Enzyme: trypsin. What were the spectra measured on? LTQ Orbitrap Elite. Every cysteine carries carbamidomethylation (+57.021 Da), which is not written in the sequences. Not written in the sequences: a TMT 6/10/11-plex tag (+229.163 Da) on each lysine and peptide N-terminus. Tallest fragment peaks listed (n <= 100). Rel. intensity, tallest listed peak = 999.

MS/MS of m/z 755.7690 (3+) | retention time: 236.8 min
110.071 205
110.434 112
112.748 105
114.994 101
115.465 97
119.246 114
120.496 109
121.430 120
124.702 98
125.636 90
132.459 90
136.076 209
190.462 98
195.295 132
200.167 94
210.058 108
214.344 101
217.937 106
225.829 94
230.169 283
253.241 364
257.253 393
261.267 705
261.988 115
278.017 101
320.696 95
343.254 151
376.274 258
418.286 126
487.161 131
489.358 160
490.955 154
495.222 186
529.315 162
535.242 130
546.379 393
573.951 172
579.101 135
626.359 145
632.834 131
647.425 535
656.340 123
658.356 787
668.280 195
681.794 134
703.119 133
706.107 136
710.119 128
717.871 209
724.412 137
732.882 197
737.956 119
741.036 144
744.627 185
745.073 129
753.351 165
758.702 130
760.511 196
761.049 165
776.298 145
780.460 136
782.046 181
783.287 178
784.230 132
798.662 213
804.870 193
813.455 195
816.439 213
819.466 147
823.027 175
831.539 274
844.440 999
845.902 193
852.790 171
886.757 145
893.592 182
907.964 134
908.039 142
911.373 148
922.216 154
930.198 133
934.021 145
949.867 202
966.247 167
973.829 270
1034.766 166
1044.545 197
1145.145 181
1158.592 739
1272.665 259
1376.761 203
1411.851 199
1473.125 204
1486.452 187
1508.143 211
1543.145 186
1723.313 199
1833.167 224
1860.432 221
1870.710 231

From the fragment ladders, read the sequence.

The uncharged mass of the precursor at m/z 755.7690 (3+) is 2264.285 Da.

In the y series, reading runs from the C-terminus and begins at water plus a proton (19.018):
y1 376.274: +357.256 = K(+229.16)
y2 489.358: +113.084 = L/I
y3 546.379: +57.021 = G
y4 647.425: +101.046 = T
y5 760.511: +113.086 = L/I
y6 831.539: +71.028 = A
From the last y ion to the whole peptide (MH+): 1433.75 = an unassigned stretch

Here is the b series, read from the N-terminus and starting from a proton (1.007):
b1 343.254: +342.247 = L/I with the terminal +229.16
b(n) 529.315: +186.061 = a gap (could be W, or A + D, or E + G, in either order)
b(n) 658.356: +129.041 = E
b(n) 844.440: +186.084 = W
b(n) 1044.545: +200.105 = a gap (could be L/I + S, or T + V, in either order)
b(n) 1158.592: +114.047 = N

The complement of y 831.539 lies 276.17 from b 1158.592: an unassigned stretch

That gives L[186.061]EW[200.105]N[276.17]ALTGLK; these steps do not settle the rest. Leu and Ile weigh the same, so both are written L.

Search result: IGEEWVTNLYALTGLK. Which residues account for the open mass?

- GE: calculated 186.064, observed 186.061
- VT: calculated 200.116, observed 200.105
- LY: calculated 276.147, observed 276.17
The whole peptide comes to 2264.282 Da, against 2264.285 measured.

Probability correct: 99%
Fragment annotation: 376.274 [y(1)] | 489.358 [y(2)] | 546.379 [y(3)] | 647.425 [y(4)] | 760.511 [y(5)] | 831.539 [y(6)] | 343.254 [b(1)] | 529.315 [b(3)] | 658.356 [b(4)] | 844.440 [b(5)] | 1044.545 [b(7)] | 1158.592 [b(8)] | 816.439 [a(5)] | 136.076 [Y immonium] | 230.169 [intact tag]